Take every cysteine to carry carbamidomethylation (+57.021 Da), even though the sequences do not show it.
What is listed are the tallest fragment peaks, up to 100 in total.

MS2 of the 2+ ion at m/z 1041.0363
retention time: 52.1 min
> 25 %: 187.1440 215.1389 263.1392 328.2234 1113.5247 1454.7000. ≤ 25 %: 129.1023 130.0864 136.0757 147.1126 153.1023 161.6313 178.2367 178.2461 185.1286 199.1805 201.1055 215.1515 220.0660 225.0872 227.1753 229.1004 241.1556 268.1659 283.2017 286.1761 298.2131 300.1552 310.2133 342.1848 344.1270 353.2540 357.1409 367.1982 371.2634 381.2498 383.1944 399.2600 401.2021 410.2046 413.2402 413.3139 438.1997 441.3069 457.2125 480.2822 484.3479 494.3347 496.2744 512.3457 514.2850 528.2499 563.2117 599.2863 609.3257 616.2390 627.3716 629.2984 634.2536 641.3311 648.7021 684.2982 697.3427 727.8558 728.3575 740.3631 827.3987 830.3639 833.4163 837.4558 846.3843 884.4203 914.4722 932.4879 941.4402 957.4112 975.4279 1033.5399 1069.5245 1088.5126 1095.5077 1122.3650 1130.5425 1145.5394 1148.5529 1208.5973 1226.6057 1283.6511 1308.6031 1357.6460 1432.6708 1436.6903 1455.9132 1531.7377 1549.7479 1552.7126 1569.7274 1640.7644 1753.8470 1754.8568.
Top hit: TLIIADPMLATGGSMELGYK (near certain)
Mods: none | Formula: C92H153N21O29S2 | Mass error: -0.2 ppm | Share of listed intensity explained: 73% | Backbone bonds with an ion: 16 of 19 | Neutral mass: 2080.058 Da
Fragment ions: 147.1126 y1, 367.1982 y3, 480.2822 y4, 609.3257 y5, 740.3631 y6, 827.3987 y7, 884.4203 y8, 941.4402 y9, 1113.5247 y11, 1226.6057 y12, 1357.6460 y13, 1454.7000 y14, 727.8558 y14^2, 1569.7274 y15, 1640.7644 y16, 1753.8470 y17, 215.1389 b2, 328.2234 b3, 441.3069 b4, 512.3457 b5, 627.3716 b6, 129.1023 y1-H2O, 130.0864 y1-NH3, 1095.5077 y11-H2O, 1208.5973 y12-H2O, 1436.6903 y14-H2O, 1552.7126 y15-NH3, 310.2133 b3-H2O, 494.3347 b5-H2O, 837.4558 b8-H2O, 187.1440 a2, 413.3139 a4, 484.3479 a5, 185.1286 int IA, 199.1805 int LI-CO, 201.1055 int PM-CO, 227.1753 int LI, 229.1004 int PM, 268.1659 int LAT-H2O, 286.1761 int LAT, 298.2131 int IIA, 300.1552 int IAD, 342.1848 int PML, 344.1270 int DPM, 413.2402 int IIAD, 457.2125 int DPML, 136.0757 immonium Y, 728.3575 y14^2+i

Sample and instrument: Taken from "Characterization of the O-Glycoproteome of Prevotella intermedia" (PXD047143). The specimen is from Prevotella intermedia ATCC 25611 = DSM 20706. Sample conditions: strain: ATCC 25611. Enzyme used for proteolysis: trypsin. Fragmentation was carried out by HCD, with Orbitrap Fusion Lumos as the instrument.